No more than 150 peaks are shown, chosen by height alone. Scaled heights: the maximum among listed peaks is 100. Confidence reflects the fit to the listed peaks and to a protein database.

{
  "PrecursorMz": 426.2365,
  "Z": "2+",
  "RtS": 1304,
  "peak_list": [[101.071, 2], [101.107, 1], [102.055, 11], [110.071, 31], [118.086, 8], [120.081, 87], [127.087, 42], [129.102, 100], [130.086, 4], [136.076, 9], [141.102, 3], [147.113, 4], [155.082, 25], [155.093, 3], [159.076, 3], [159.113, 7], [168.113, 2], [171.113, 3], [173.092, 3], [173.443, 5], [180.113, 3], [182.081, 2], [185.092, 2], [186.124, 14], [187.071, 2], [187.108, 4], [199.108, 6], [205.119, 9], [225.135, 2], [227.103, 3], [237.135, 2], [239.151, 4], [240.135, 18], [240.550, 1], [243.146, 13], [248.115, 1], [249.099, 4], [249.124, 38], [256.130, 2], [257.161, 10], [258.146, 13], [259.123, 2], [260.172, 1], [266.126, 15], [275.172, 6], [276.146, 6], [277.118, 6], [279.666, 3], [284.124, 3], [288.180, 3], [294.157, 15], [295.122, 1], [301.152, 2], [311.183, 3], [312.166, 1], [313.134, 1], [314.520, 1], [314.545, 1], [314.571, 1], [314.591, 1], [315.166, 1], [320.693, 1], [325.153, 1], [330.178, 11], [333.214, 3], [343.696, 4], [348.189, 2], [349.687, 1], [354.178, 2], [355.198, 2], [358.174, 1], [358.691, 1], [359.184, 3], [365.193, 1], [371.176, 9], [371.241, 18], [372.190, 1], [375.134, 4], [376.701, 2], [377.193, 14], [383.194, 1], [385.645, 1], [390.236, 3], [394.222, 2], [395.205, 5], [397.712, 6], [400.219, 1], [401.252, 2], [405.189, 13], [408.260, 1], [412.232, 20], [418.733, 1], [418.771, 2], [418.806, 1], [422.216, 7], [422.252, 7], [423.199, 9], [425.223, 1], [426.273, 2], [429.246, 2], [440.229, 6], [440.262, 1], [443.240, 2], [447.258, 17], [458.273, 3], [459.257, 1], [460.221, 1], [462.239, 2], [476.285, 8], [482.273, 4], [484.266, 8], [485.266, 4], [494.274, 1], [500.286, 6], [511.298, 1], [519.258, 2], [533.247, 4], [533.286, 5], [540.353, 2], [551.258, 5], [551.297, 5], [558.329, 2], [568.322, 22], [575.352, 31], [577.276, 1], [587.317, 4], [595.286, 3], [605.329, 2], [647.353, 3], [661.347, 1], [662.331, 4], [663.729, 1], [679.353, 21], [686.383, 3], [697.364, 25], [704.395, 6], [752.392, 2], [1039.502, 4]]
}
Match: FEKGGKSV (prob. 99%)
Chemical formula: C38H62N10O12
Calculated monoisotopic mass: 850.4549 Da
Cleavages seen: 7 of 7
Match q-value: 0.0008
Protein match: Dedicator of cytokinesis protein 4 (DOCK4, Q8N1I0)
Residues: 413-420
Measured neutral mass: 850.458 Da
Order taken from the database: none
Fragment ions: imm. K 101.107 | imm. E 102.055 | y1 118.086 | imm. F 120.081 | y2-H2O 187.108 | y2 205.119 | int. KGG 243.146 | a2 249.124 | b2 277.118 | y6-NH3++ 279.666 | y6++ 288.180 | int. EKG 315.166 | int. GGKS 330.178 | y3 333.214 | y7-H2O++ 343.696 | b7-H2O++ 358.691 | b7-NH3++ 359.184 | int. KGGK 371.241 | int. EKGG 372.190 | y4 390.236 | y5-H2O 429.246 | y5 447.258 | b4 462.239 | b5 519.258 | y6-NH3 558.329 | y6 575.352 | b6 647.353 | y7-H2O 686.383 | y7 704.395

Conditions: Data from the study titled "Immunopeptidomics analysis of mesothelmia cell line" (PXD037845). Species of origin: Homo sapiens. HLA class I immunopeptidome of a patient-derived epithelioid mesothelioma cell line, explored to find candidate tumor antigens (cancer testis antigens, endogenous retrovirus-derived and modified peptides) for vaccines. HLA-I peptides were immunoprecipitated from one cell line and fractionated into 10 pooled RP-HPLC fractions, each analysed by LC-MS/MS. Keep in mind that nobody digested this sample with a protease before measuring it. The instrument used was Orbitrap Fusion.